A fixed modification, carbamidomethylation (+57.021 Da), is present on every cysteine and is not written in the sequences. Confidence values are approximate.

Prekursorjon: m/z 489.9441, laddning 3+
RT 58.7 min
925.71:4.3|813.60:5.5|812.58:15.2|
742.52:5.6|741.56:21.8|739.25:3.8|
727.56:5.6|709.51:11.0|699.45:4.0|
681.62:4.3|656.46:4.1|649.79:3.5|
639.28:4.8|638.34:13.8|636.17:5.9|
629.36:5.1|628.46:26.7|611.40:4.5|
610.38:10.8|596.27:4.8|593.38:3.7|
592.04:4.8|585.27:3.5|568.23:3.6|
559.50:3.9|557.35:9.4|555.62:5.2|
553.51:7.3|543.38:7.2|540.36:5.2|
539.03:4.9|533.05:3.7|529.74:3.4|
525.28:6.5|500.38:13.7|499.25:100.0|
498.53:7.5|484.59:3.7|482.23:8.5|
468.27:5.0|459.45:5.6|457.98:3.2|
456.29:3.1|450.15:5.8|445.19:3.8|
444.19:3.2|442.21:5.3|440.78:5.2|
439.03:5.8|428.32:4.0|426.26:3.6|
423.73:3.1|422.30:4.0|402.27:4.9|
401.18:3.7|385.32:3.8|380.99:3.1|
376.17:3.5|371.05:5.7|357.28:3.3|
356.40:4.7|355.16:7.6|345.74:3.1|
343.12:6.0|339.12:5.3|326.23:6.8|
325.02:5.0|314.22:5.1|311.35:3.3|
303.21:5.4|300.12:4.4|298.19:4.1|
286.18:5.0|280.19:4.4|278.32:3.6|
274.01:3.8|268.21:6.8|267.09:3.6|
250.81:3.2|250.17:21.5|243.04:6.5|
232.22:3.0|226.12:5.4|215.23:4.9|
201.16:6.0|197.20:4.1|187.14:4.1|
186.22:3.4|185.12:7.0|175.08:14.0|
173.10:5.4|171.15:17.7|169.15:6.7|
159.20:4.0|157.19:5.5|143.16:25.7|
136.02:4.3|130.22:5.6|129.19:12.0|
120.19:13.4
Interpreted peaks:
143.16 → a2
171.15 → b2
175.08 → y1
250.17 → y4²⁺
303.21 → y2
402.27 → y3
499.25 → y4
500.38 → y4 iso1
543.38 → b6
610.38 → y5-H2O
628.46 → y5
629.36 → y5 iso1
656.46 → b7
709.51 → b8-H2O
727.56 → b8
741.56 → y6
742.52 → y6 iso1
812.58 → y7
813.60 → y7 iso1
925.71 → y8
Candidate sequences: {"AVEAATLALEPVQR": 0.99}
Chemical formula: C64H110N18O21 | Calculated mass: 1466.8093 Da | Mass error: +0.8 ppm | Matched intensity: 45% | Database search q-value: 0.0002 | Taxon: Methylorubrum extorquens | Neutral mass: 1466.810 Da | Stretches of unproven order: A1-V2, E3-T6

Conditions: The biological material was derived from Methylorubrum extorquens PA1. Experimental condition: strain: PA1; material: bacterial cells. For digestion, trypsin was used. Spectra from Orbitrap Fusion, fragmentation method HCD. MS2 resolution: low (0.5 m/z tolerance).